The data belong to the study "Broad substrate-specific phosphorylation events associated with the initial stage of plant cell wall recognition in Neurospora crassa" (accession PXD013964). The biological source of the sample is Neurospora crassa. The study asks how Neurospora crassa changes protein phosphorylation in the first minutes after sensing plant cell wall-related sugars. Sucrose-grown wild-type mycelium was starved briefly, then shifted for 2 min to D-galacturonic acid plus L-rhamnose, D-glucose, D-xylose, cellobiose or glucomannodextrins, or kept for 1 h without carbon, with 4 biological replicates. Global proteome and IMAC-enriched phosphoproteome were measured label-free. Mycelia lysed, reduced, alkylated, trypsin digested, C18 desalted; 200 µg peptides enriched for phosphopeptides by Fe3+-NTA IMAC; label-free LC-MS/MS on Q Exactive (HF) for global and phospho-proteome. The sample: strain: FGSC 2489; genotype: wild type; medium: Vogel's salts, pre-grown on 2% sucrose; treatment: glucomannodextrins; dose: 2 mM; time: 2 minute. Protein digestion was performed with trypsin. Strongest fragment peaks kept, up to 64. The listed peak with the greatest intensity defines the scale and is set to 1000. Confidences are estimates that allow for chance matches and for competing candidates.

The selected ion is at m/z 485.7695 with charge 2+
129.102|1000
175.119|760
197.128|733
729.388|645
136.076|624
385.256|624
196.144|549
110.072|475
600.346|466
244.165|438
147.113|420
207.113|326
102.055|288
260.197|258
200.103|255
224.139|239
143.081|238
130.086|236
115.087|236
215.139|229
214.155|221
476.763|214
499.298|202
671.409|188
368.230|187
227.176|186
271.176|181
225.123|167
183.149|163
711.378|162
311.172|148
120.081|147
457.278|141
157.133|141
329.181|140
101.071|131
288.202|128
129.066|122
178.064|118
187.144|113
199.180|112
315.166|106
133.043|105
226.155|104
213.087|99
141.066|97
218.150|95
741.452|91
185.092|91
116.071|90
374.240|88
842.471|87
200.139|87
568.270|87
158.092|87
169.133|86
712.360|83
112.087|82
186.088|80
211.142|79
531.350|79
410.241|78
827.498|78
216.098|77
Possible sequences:
  QLETNPLR	0.99
PTMs: none
Chemical formula: C41H71N13O14
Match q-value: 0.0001
From protein: Woronin sorting complex protein (wsc, U9W802)
Protein's organism: Neurospora crassa
Observed mass: 969.524 Da
Residues the ladder does not order: none
Ion assignments:
* 101.071 = a(1)
* 102.055 = immonium E
* 112.087 = immonium R-NH3
* 158.092 = y(1)-NH3
* 175.119 = y(1)
* 214.155 = a(2)
* 224.139 = b(2)-H2O
* 225.123 = b(2)-NH3
* 271.176 = y(2)-NH3
* 288.202 = y(2)
* 368.230 = y(3)-NH3
* 385.256 = y(3)
* 476.763 = parent-H2O(2+)
* 499.298 = y(4)
* 568.270 = b(5)-H2O
* 600.346 = y(5)
* 711.378 = y(6)-H2O
* 712.360 = y(6)-NH3
* 729.388 = y(6)
* 842.471 = y(7)